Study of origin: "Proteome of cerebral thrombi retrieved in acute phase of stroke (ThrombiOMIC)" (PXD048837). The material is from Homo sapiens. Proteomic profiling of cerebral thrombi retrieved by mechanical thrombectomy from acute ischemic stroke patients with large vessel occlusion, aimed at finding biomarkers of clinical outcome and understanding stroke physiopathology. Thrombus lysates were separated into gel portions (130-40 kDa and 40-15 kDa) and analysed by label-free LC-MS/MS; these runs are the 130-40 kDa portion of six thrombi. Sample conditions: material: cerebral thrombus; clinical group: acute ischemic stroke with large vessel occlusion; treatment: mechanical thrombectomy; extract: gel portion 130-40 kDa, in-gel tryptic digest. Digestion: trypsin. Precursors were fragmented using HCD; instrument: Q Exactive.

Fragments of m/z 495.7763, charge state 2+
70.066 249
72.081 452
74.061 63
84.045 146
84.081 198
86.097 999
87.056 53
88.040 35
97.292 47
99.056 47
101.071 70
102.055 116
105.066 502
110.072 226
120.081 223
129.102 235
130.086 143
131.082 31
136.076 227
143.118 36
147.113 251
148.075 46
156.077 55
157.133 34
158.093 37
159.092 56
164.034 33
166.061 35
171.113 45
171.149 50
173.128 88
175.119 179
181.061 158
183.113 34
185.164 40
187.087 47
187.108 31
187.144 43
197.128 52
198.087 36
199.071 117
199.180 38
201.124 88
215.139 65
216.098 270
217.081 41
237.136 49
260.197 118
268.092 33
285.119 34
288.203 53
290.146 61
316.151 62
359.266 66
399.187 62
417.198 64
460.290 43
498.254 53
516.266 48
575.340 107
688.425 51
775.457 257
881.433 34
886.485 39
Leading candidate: SQSLSEVLK
Posterior probability: 99%
Modified residues: none
Elemental formula: C42H75N11O16
Calculated monoisotopic mass: 989.5393 Da
Mass error: -1.3 ppm
Matched intensity: 57%
Bond coverage: 6 of 8
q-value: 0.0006
From protein: Receptor-type tyrosine-protein phosphatase eta (PTPRJ, Q12913)
Order not fixed by the main ion series: S1-Q2, S5-E6
Peak identities:
immonium V 72.081
immonium E-H2O 84.045
immonium K-NH3 84.081
immonium L/I 86.097
immonium Q 101.071
immonium E 102.055
y1-H2O 129.102
y1-NH3 130.086
y1 147.113
internal SL-CO 173.128
internal SL-H2O 183.113
b2-H2O 198.087
b2-NH3 199.071
internal SL 201.124
b2 216.098
internal SE 217.081
y2 260.197
b3-H2O 285.119
internal SEV 316.151
y3 359.266
b4-NH3 399.187
internal SLSE 417.198
y5 575.340
y6 688.425
y7 775.457
y8-NH3 886.485